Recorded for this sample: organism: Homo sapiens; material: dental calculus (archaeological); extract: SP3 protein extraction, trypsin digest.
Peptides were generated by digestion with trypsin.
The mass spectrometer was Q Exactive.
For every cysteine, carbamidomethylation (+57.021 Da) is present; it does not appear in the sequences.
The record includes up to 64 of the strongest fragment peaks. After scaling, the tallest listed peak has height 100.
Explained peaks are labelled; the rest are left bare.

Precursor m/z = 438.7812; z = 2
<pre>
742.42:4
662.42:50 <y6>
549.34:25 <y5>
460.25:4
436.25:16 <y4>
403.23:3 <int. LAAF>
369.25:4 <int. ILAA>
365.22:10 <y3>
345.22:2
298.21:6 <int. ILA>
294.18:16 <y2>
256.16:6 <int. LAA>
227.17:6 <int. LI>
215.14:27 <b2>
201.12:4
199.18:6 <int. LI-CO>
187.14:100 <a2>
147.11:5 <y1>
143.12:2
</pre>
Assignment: TLILAAFK (0.99)
Elemental formula: C43H73N9O10
Precursor error: -0.2 ppm
Intensity explained: 95%
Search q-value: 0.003
Neutral mass: 875.548 Da
Order taken from the database: T1-L2